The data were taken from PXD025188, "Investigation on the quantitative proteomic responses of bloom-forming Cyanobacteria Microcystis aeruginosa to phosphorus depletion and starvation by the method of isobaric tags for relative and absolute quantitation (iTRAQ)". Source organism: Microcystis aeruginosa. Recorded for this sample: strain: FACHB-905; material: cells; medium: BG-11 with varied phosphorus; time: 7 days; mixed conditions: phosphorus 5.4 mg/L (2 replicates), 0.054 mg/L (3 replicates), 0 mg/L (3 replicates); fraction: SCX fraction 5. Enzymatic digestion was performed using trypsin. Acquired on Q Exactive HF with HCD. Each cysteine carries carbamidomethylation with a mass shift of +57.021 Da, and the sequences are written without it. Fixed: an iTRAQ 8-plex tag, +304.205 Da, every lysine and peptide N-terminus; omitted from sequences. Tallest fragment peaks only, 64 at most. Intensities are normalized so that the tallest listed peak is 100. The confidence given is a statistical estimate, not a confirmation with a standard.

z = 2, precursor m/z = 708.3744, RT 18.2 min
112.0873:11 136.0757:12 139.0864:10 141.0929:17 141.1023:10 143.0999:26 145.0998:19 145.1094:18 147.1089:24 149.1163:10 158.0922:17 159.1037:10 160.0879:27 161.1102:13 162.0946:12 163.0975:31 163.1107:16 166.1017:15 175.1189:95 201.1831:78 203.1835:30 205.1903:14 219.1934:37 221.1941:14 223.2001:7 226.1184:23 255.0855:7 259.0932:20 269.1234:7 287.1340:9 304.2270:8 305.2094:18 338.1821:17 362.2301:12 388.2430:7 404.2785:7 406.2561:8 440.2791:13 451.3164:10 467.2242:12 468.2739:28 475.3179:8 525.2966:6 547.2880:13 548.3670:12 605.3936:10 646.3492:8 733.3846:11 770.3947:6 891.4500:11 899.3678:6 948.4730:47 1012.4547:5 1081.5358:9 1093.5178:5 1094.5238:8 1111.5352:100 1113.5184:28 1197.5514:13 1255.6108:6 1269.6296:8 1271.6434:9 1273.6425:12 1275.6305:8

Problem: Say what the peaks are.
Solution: 175.12 [y(1)]; 547.29 [y(5)]; 646.35 [y(6)]; 733.38 [y(7)]; 891.45 [y(9)]; 948.47 [y(10)]; 468.27 [b(1)]; 525.30 [b(2)]; 770.39 [b(5)]; 158.09 [y(1)-NH3]; 287.13 [y(2)-NH3]; 440.28 [a(1)]; 112.09 [immonium R-NH3]; 136.08 [immonium Y]; 305.21 [cleaved tag]

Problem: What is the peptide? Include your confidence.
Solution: YGGTSVGSVER
ID confidence: 0.99
Competing matches: -

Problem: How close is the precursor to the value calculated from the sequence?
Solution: The m/z should be 708.3752 in theory, so the error is -1.2 ppm.

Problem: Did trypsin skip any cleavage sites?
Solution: None present.

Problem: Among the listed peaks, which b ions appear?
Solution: b1, b2 and b5.